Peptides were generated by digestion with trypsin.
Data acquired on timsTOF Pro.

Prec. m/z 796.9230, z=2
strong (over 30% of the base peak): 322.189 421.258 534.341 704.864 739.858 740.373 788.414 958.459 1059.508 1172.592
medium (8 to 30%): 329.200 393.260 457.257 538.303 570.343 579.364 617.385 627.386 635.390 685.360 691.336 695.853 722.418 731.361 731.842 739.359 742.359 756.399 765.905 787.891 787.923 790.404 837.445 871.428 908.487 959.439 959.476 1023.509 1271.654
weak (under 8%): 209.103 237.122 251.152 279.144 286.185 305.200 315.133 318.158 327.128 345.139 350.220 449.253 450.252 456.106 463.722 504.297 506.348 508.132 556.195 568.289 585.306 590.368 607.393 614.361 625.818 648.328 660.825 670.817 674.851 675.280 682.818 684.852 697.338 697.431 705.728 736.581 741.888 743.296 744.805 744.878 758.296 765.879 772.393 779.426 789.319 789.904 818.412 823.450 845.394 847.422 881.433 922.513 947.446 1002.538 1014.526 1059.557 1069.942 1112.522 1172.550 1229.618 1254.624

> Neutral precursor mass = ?
Evaluating 2 × (m/z − 1.00728) gives 1591.831 Da.

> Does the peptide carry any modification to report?
No, nothing to report.

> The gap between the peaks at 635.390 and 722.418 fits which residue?
Here the gap is 87.028, a match for serine (S) with its residue mass of 87.032.

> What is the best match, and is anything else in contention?
IAHVLTSDADIQGPR [0.99]

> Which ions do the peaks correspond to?
457.257 [y4+], 570.343 [y5+], 685.360 [y6+], 756.399 [y7+], 871.428 [y8+], 958.459 [y9+], 1059.508 [y10+], 1172.592 [y11+], 1271.654 [y12+], 704.864 [y13++], 740.373 [y14++], 322.189 [b3+], 421.258 [b4+], 534.341 [b5+], 635.390 [b6+], 722.418 [b7+], 837.445 [b8+], 908.487 [b9+], 1023.509 [b10+], 1254.624 [y12-NH3+], 695.853 [y13-H2O++], 617.385 [b6-H2O+], 393.260 [a4+], 506.348 [a5+], 607.393 [a6+], 787.923 [precursor-H2O++], 788.414 [precursor-NH3++], 209.103 [internal-AH], 350.220 [internal-HVL]